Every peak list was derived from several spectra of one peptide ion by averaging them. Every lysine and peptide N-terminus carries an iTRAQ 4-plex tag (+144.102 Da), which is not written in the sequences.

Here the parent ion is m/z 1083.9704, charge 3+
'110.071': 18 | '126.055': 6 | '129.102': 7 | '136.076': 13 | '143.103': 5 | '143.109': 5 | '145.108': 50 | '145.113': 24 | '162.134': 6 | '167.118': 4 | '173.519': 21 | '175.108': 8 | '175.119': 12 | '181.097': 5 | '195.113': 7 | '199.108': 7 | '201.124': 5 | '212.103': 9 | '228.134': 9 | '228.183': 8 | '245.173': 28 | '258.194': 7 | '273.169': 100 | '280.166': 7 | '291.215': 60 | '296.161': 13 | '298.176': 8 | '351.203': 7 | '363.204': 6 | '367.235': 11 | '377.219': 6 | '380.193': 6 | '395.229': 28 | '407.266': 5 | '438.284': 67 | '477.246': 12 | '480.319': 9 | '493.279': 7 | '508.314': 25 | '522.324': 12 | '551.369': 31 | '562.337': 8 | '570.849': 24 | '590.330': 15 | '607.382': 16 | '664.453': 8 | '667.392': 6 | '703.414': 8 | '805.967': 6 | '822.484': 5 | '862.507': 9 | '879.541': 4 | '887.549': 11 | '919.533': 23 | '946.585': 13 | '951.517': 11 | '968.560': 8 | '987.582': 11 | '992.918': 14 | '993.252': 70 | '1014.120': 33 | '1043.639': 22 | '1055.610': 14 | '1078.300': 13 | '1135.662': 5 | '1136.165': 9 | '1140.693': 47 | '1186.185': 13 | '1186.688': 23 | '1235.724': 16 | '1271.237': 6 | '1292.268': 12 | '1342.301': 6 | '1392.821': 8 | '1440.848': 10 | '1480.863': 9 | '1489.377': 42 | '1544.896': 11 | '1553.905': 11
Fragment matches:
| m/z | ion |
|---|---|
| 145.108 | intact tag |
| 167.118 | internal PP-CO |
| 181.097 | internal PT-H2O |
| 195.113 | internal PP |
| 199.108 | internal PT |
| 201.124 | internal TV |
| 212.103 | internal NP |
| 228.134 | internal IN |
| 245.173 | a1 |
| 273.169 | b1 |
| 280.166 | internal PTV-H2O |
| 291.215 | y1 |
| 296.161 | internal PPT |
| 298.176 | internal PTV |
| 363.204 | internal PPPA |
| 380.193 | internal PPAN |
| 395.229 | internal PPTV |
| 407.266 | internal PPLV |
| 438.284 | y2 |
| 477.246 | internal PPPAN |
| 493.279 | internal PPANI |
| 508.314 | internal PPTVI |
| 522.324 | y8^2 |
| 551.369 | y3 |
| 562.337 | y9-NH3^2 |
| 570.849 | y9^2 |
| 590.330 | internal PPPANI |
| 607.382 | internal PPTVIV |
| 664.453 | y4 |
| 667.392 | b5 |
| 879.541 | b7 |
| 887.549 | y15^2 |
| 946.585 | y7 |
| 993.252 | y26^3 |
| 1014.120 | y17^2 |
| 1043.639 | y8 |
| 1055.610 | b18^2 |
| 1078.300 | prec-NH3^3 |
| 1135.662 | y19^2 |
| 1136.165 | y19^2+i |
| 1140.693 | y9 |
| 1186.185 | y20^2 |
| 1186.688 | y20^2+i |
| 1235.724 | y21^2 |
| 1292.268 | y22^2 |
| 1440.848 | y25^2 |
| 1480.863 | y26-NH3^2 |
| 1489.377 | y26^2 |
Peptide: QPPTVIVTNEPRPPLVINPPPANIIFK [high, 99%]
PTMs: only the fixed ones
Calculated mass: 3248.8893 Da
Explained intensity: 76%
Cleavages seen: 15 of 26
Order not fixed by the main ion series: P3-V5, N9-E10, P11-R12, P13-N18, P21-N23

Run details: Organism of origin: Plasmodium falciparum. Fragmentation: HCD.